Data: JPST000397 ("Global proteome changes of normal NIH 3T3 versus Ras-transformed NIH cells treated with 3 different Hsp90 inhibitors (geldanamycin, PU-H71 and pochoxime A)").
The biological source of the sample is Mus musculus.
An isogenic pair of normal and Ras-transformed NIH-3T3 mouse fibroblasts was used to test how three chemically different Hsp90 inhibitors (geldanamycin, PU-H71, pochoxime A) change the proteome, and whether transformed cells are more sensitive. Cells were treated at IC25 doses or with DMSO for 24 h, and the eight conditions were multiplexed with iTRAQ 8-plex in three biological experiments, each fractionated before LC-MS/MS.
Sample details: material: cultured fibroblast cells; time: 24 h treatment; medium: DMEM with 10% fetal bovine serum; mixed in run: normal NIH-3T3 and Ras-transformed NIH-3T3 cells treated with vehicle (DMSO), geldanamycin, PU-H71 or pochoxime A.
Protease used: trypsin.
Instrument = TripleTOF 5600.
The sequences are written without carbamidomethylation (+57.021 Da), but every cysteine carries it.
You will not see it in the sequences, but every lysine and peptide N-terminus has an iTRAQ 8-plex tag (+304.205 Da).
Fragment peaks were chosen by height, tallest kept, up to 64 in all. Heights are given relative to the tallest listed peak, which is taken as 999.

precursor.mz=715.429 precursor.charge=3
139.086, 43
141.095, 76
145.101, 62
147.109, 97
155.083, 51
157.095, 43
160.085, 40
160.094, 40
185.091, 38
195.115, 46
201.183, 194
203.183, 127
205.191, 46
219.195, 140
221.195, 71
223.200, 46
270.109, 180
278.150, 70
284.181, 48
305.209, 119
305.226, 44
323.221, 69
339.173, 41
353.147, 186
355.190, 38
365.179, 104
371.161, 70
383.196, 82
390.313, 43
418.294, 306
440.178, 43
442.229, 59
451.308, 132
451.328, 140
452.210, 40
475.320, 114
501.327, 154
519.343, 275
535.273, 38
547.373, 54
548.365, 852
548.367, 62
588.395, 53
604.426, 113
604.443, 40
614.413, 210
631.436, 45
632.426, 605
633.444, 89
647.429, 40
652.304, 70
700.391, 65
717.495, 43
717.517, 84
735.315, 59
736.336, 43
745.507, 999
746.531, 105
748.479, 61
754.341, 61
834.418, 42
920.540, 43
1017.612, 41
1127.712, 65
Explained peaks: 451.308 is y1, 548.367 is y2, 647.429 is y3, 748.479 is y4, 920.540 is y6, 700.391 is y11 2+, 418.294 is b1, 519.343 is b2, 632.426 is b3, 745.507 is b4, 1127.712 is b8, 501.327 is b2-H2O, 614.413 is b3-H2O, 604.426 is a3, 717.517 is a4, 270.109 is PGD internal, 305.209 is tag ion
Best match: LTLLPPTSPGDTVPK - 99%
Modified residues: only the fixed ones
Molecular formula: C84[13C]14H166N22[15N]2O28
Calculated mass: 2143.2714 Da
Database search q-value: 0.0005
Protein: Mannosyl-oligosaccharide glucosidase (Mogs, Q80UM7)
Residues: 241-255
Protein's organism: Mus musculus
Observed mass: 2143.265 Da